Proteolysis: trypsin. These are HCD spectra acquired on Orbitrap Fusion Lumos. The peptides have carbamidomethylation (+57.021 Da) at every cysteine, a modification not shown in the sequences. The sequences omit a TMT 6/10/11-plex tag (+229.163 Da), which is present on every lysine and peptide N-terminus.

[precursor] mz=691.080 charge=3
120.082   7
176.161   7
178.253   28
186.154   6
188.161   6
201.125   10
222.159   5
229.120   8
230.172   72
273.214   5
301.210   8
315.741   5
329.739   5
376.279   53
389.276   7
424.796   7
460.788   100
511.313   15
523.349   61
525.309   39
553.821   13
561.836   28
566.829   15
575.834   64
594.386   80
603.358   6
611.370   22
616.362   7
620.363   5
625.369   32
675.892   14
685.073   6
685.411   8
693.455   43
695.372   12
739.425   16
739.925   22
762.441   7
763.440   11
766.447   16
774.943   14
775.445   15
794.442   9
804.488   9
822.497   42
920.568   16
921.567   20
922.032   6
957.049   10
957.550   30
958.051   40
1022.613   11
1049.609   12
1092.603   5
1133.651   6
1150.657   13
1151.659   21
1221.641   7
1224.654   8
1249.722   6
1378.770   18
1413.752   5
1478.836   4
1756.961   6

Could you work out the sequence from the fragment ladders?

Precursor m/z 691.080, charge 3+, neutral mass 2070.218 Da.

y-ion ladder, read starting at the C-terminus, from H2O plus a proton (19.018):
y1 376.279: +357.261 = K(+229.16)
y2 523.349: +147.070 = F
y3 594.386: +71.037 = A
y4 693.455: +99.069 = V
y5 822.497: +129.042 = E
y6 921.567: +99.070 = V
y7 1022.613: +101.046 = T
y8 1151.659: +129.046 = E
y10 1413.752: +262.093 = possibly D + F, or M + M (order not shown)
Mass difference, last y ion to MH+: 657.47 = possibly A + K(+229.16), after taking off the terminal +229.16 (order not shown)

b series, reading in from the N-terminus, initial value a proton (1.007):
b1 301.210: +300.203 = A with the terminal +229.16
b ion 920.568: +619.358 = a gap, left open
b ion 1049.609: +129.041 = E
b ion 1150.657: +101.048 = T
b ion 1249.722: +99.065 = V
b ion 1378.770: +129.048 = E

The complement of y 1413.752 lies 357.27 from b 301.210: K(+229.16)

Combined: AK{262.093}ETVEVAFK. These steps give only the mass of each gap.

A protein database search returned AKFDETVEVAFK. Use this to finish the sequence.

The gap of 262.093 is FD, calculated 262.095.
Its calculated mass is 2070.197 Da, and the precursor gives 2070.218.

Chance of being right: 0.99
Matched peaks:
376.279: y1
523.349: y2
594.386: y3
693.455: y4
822.497: y5
921.567: y6
1022.613: y7
1151.659: y8
1413.752: y10
301.210: b1
329.739: b2^2
920.568: b4
460.788: b4^2
1049.609: b5
525.309: b5^2
1150.657: b6
575.834: b6^2
1249.722: b7
625.369: b7^2
1378.770: b8
739.425: b9^2
774.943: b10^2
804.488: y5-H2O
1133.651: y8-H2O
566.829: b6-H2O^2
616.362: b7-H2O^2
273.214: a1
685.073: precursor-H2O^3
201.125: int TV
229.120: int VE
620.363: int KFD
120.082: immonium F
230.172: tag ion
685.411: precursor-H2O^3 M+1
739.925: b9^2 M+1
775.445: b10^2 M+1